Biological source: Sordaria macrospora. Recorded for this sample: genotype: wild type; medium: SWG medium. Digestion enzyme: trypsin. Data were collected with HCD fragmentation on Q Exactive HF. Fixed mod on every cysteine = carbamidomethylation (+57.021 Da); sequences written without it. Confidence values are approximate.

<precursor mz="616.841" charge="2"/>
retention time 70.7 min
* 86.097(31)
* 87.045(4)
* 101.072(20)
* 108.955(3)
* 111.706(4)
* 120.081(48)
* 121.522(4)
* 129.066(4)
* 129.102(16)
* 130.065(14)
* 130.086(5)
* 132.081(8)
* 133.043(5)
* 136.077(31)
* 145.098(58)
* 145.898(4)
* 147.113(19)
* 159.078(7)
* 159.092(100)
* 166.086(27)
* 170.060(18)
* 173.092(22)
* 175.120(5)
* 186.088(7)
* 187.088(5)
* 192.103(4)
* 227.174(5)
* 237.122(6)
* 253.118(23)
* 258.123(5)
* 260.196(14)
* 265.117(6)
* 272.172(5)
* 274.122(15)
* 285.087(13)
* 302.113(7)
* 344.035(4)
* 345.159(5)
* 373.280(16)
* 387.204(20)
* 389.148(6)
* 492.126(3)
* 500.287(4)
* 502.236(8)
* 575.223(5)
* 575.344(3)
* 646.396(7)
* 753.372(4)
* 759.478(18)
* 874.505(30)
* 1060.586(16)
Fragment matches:
ion	m/z
y1	147.113
y2	260.196
y3	373.280
y5	646.396
y6	759.478
y7	874.505
y8	1060.586
b2	173.092
y1-18	129.102
y1-17	130.086
a2	145.098
IL internal	227.174
AW internal	258.123
LC internal	274.122
WD internal	302.113
LCI internal	387.204
DLC internal	389.148
LCIL internal	500.287
DLCI internal	502.236
L/I immonium	86.097
C(cam) immonium	133.043
W immonium	159.092
Possible sequences: {"TAWDLCILLK": 0.99}
PTMs: only the fixed ones | Matched intensity: 59% | Backbone bonds with an ion: 7 of 9 | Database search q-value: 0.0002 | From protein: Ornithine aminotransferase (SMACR_02234, A0A8S8ZBE3) | Observed mass: 1231.667 Da